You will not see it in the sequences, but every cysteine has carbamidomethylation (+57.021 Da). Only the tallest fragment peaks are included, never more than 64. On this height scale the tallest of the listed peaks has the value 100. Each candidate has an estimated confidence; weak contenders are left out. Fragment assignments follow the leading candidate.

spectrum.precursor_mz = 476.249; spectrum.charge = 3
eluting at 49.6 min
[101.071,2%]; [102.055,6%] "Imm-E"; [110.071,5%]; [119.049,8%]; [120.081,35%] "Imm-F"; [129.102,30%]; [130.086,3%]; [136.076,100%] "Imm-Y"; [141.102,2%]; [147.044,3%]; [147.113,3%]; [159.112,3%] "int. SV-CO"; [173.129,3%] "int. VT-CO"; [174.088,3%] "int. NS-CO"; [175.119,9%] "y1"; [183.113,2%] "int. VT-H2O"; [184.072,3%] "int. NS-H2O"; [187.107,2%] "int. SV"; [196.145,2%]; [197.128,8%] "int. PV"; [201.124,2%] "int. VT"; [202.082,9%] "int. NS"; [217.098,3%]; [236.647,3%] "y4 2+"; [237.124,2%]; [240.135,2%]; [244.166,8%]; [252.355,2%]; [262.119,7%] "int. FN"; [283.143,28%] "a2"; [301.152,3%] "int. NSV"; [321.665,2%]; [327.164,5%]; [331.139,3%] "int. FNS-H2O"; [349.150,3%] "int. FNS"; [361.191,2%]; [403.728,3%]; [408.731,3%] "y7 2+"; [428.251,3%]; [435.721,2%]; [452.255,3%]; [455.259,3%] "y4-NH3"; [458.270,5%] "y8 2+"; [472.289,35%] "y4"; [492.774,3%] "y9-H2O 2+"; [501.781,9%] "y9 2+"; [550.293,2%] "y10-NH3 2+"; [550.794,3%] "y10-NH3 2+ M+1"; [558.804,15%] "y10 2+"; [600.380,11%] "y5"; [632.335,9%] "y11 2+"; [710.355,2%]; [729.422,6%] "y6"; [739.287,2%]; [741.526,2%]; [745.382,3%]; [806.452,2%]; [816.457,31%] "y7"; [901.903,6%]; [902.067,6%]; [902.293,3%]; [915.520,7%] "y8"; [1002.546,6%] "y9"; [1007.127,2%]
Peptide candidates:
  YFNSVSEKPVTR [99%]
PTMs: none | Elemental formula: C64H99N17O20 | Matched intensity: 76% | Organism: Homo sapiens | Residues whose order the peaks leave open: P9-T11

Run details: Sample species: Homo sapiens. Recorded for this sample: strain: SKOV3; material: exosomes from cell culture; health: epithelial ovarian cancer; method: Q Exactive LC-MS/MS. The digesting enzyme was trypsin. Fragmented using HCD.